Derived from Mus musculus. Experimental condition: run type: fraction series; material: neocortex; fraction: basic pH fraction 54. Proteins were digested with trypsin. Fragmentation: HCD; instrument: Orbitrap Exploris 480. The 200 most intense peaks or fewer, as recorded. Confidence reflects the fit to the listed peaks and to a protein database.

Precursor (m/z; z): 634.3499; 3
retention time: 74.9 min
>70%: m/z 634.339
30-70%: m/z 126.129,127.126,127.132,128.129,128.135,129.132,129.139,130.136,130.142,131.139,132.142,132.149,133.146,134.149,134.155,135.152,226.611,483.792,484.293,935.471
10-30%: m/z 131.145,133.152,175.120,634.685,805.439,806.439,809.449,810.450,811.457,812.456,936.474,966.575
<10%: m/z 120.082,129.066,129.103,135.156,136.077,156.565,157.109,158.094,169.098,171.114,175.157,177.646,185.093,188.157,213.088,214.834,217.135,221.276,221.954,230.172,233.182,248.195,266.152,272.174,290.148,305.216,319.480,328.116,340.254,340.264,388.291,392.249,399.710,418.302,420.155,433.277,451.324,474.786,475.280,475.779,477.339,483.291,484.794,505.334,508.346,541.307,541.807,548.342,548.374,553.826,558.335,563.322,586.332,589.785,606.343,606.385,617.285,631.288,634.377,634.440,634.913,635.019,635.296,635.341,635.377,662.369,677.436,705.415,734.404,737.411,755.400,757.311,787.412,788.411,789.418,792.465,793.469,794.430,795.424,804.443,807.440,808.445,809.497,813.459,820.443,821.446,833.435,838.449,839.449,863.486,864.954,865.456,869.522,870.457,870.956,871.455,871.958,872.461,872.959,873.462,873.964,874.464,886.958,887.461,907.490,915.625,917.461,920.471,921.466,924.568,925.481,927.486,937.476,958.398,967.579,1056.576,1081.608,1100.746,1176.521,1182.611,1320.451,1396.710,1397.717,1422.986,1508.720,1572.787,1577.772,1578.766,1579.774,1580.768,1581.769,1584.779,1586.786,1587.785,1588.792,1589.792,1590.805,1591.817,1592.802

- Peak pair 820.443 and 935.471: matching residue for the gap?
  Spacing 115.028 -> aspartate (D), residue mass 115.027.

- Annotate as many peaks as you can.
  175.12 [y1], 290.15 [y2], 869.52 [y4], 966.58 [y5], 483.79 [y5^2], 1081.61 [y6], 541.31 [y6^2], 1396.71 [y9], 755.40 [y10^2], 392.25 [b1], 505.33 [b2], 705.42 [b4], 820.44 [b5], 935.47 [b6], 157.11 [y1-18], 158.09 [y1-17], 474.79 [y5-18^2], 475.28 [y5-17^2], 917.46 [b6-18], 477.34 [a2], 606.39 [a3], 185.09 [int. DP-28], 213.09 [int. DP], 328.12 [int. DDP], 548.34 [int. K(tmtpro)D], 677.44 [int. PFK(tmtpro)], 792.47 [int. DPFK(tmtpro)], 120.08 [immonium F], 305.22 [intact tag], 126.13 [tag reporter], 127.13 [tag reporter], 127.13 [tag reporter], 128.13 [tag reporter], 128.14 [tag reporter], 129.13 [tag reporter], 129.14 [tag reporter], 130.14 [tag reporter], 130.14 [tag reporter], 131.14 [tag reporter], 131.15 [tag reporter], 132.14 [tag reporter], 132.15 [tag reporter], 133.15 [tag reporter], 133.15 [tag reporter], 134.15 [tag reporter], 134.16 [tag reporter], 135.15 [tag reporter], 135.16 [tag reporter], 484.29 [y5^2 M+1], 484.79 [y5^2 M+2], 541.81 [y6^2 M+1], 793.47 [int. DPFK(tmtpro) M+1], 821.45 [b5 M+1], 936.47 [b6 M+1], 937.48 [b6 M+2], 967.58 [y5 M+1], 1397.72 [y9 M+1]

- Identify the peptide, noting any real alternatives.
    (tmtpro)-SIEADDPFK(tmtpro)DR, probability 99%

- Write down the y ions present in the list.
  y1, y2, y4, y5, y6, y9 and y10.